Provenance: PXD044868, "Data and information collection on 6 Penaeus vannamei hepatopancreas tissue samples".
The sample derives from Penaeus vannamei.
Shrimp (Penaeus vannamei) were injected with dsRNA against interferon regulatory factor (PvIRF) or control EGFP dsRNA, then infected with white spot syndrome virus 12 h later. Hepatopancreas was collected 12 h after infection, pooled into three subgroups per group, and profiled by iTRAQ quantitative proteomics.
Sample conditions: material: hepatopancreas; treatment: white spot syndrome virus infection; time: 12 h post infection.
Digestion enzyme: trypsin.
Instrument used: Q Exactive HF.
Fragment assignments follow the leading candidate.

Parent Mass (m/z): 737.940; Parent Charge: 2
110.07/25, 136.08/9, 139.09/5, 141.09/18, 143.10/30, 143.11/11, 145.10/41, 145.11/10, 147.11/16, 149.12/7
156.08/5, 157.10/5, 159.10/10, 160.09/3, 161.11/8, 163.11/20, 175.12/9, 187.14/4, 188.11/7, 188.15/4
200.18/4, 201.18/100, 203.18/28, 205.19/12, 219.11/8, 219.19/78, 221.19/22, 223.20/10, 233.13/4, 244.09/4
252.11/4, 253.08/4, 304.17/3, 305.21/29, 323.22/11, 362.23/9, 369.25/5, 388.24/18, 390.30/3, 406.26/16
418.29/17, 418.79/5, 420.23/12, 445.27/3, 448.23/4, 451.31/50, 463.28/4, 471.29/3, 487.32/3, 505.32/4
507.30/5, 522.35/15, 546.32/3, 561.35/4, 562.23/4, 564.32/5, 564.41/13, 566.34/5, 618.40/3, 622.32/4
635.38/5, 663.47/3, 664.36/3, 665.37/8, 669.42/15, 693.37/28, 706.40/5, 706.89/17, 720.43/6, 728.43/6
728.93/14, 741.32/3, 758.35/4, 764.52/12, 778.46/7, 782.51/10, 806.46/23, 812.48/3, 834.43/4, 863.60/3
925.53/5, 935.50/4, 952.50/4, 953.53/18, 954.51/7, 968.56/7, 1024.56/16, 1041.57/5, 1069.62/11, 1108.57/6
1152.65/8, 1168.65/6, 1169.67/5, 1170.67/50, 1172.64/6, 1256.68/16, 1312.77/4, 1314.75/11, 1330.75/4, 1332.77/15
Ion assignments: [(451.31, "y1"), (522.35, "y2"), (669.42, "y3"), (782.51, "y4"), (968.56, "y6"), (1069.62, "y7"), (406.26, "b1"), (507.30, "b2"), (693.37, "b4"), (806.46, "b5"), (953.53, "b6"), (1024.56, "b7"), (505.32, "y2-NH3"), (546.32, "b3-H2O"), (778.46, "a5"), (925.53, "a6"), (728.93, "parent-H2O^2")]
Proposed sequence: (itraq8)-TTGELFAK(itraq8)
Posterior probability: 98%
Formula: C53[13C]14H111N15[15N]2O19
Calculated monoisotopic mass: 1473.8653 Da
Bonds covered: 6 of 7
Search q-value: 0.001
Species: Penaeus vannamei
Order not shown by the fragments: G3-E4